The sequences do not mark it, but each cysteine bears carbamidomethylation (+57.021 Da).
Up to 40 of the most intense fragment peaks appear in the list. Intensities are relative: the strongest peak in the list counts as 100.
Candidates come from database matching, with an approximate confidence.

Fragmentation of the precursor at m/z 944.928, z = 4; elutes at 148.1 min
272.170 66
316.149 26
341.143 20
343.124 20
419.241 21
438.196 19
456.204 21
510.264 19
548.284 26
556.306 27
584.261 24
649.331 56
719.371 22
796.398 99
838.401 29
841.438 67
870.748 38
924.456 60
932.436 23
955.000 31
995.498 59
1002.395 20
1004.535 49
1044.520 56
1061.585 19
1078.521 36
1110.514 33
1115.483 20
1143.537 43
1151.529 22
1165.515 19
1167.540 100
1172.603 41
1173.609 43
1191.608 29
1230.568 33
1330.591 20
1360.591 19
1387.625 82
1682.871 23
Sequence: EGSSIGAIDSNLDWSHNFTNMLGYGDAQFTELMR
Assignment confidence: fairly high
Alternative assignments: none close
Chemical formula: C163H242N44O56S2; Calculated monoisotopic mass: 3775.6883 Da; Matched intensity: 42%; Cleavages seen: 9 of 33; Order not fixed by the main ion series: E1-L22, G23-Y24, L32-R34
Annotation: 419.24 -> y3 +LMR; 548.28 -> y4 +E; 649.33 -> y5 +T; 796.40 -> y6 +F; 924.46 -> y7 +Q; 995.50 -> y8 +A; 1110.51 -> y9 +D; 1167.54 -> y10 +G; 1387.63 -> y12 +GY; 343.12 -> b4-18; 456.20 -> b5-18; 584.26 -> b7-18; 316.15 -> int. IDS

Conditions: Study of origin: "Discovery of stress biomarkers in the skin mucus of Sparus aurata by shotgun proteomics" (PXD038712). The sample originates from Sparus aurata. Conditions of this sample: material: skin mucus; treatment: hypoxia. Protease used: trypsin. Acquisition instrument: Q Exactive.